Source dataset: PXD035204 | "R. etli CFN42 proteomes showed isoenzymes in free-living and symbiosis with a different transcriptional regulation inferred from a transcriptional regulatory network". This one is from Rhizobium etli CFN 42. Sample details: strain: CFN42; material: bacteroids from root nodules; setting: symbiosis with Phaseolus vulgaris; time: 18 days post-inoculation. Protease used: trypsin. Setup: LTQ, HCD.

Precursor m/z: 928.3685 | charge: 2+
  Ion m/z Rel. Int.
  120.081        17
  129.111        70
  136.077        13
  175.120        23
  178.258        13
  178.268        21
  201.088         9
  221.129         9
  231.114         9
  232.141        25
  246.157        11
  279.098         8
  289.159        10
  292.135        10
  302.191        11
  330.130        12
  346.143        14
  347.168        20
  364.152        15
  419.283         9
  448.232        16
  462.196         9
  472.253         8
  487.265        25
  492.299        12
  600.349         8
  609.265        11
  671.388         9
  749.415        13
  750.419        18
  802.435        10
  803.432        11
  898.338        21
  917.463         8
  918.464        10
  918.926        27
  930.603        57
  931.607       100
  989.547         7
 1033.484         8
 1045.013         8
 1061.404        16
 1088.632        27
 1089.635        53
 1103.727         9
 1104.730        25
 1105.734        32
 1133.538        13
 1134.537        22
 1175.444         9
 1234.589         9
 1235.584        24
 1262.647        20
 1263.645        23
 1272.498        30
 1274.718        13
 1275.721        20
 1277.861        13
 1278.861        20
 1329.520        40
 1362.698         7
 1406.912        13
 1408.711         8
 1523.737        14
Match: FTDYGPNYC(+57.02)EFDDGR (confidence 99%)
Mass error: +3.7 ppm
Share of listed intensity explained: 23%
Bond coverage: 11 of 14
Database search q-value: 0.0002
Protein's organism: Rhizobium etli
Neutral mass: 1854.722 Da
Stretches of unproven order: F1-D3, C9-E10
Explained peaks: y1 = 175.12; y2 = 232.14; y3 = 347.17; y4 = 462.20; y5 = 609.27; y7 = 898.34; y8 = 1061.40; y9 = 1175.44; y10 = 1272.50; y11 = 1329.52; b3 = 364.15; b2-18 = 231.11; b3-18 = 346.14; a2 = 221.13; immonium F = 120.08; immonium Y = 136.08